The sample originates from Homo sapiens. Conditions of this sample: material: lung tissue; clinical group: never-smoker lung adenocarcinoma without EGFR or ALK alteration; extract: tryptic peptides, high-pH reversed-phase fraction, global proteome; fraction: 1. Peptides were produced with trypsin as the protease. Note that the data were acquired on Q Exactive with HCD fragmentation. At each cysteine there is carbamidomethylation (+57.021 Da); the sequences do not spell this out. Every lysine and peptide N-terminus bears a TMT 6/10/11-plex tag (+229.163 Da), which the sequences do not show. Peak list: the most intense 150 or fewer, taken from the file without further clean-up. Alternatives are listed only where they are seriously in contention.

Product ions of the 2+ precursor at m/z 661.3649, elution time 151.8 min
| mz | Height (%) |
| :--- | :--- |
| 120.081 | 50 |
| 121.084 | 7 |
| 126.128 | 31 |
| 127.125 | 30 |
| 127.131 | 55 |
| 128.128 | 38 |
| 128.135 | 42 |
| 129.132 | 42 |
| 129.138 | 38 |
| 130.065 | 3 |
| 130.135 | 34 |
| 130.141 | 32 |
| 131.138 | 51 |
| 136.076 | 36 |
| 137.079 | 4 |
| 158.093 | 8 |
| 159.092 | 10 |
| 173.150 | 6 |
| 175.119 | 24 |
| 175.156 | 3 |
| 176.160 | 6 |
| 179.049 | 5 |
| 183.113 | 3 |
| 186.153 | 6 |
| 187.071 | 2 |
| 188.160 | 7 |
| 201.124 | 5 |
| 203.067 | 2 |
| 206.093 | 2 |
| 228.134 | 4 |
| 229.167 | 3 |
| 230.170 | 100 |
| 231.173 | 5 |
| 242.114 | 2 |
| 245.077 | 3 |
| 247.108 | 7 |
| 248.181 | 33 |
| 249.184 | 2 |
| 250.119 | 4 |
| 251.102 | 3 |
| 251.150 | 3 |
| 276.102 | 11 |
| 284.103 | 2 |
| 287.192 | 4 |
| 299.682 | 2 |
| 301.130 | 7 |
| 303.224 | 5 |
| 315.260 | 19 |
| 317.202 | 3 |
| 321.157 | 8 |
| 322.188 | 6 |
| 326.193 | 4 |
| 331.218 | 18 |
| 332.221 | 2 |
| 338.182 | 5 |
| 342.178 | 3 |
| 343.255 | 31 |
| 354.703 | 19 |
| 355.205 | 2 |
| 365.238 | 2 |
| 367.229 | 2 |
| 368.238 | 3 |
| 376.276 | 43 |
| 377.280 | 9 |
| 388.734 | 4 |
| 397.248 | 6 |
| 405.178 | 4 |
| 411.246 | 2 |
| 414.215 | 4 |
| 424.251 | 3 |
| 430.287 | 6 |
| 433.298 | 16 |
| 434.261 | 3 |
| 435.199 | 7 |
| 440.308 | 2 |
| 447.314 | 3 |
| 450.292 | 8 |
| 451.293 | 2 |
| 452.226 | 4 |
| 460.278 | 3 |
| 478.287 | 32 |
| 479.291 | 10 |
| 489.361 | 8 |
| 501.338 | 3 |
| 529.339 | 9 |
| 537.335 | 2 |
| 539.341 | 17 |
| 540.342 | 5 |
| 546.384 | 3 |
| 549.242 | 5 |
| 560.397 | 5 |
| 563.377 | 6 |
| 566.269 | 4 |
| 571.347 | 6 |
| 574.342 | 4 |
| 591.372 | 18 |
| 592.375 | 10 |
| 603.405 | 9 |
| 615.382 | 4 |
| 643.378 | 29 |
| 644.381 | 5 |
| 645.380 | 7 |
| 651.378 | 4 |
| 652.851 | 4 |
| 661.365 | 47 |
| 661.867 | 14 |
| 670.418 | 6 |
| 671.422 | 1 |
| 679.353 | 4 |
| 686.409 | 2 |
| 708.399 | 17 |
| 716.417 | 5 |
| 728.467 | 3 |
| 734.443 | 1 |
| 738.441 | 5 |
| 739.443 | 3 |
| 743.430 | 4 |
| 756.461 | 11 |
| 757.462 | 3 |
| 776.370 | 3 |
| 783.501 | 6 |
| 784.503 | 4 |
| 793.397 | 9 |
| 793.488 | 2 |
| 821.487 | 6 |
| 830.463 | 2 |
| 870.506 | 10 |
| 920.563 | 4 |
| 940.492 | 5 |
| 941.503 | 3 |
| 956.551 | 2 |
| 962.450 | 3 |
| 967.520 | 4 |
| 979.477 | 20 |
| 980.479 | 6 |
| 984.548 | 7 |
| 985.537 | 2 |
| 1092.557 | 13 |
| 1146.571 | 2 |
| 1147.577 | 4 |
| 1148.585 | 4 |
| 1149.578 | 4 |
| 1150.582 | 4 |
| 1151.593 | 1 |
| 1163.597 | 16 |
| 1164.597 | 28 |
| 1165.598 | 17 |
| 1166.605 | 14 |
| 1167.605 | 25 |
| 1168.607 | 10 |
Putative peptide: LWNLNNYR, probability 99%
Mods: only the fixed ones
Elemental formula: C58[13C]4H93N16[15N]O15
Matched intensity: 54%
Precursor neutral mass: 1320.715 Da
Residues the ladder does not order: none
Peak identities:
mz,ion
230.170,intact tag
127.131,reporter ion
131.138,reporter ion
661.365,prec 2+
129.132,reporter ion
128.135,reporter ion
129.138,reporter ion
128.128,reporter ion
136.076,immonium Y
130.135,reporter ion
130.141,reporter ion
126.128,reporter ion
343.255,b1
127.125,reporter ion
643.378,b3
175.119,y1
979.477,y7
315.260,a1
661.867,prec 2+ M+1
756.461,b4
870.506,b5
159.092,immonium W
529.339,b2
793.397,y6
158.093,y1-NH3
321.157,y2-NH3
984.548,b6
435.199,y3-NH3
980.479,y7 M+1
644.381,b3 M+1
549.242,y4-NH3
231.173,intact tag M+1
338.182,y2
679.353,y5
566.269,y4
967.520,b6-NH3
414.215,int. WNL
615.382,a3
652.851,prec-NH3 2+
452.226,y3
137.079,immonium Y M+1
776.370,y6-NH3
501.338,a2
342.178,int. NLN
962.450,y7-NH3
728.467,a4
757.462,b4 M+1
956.551,a6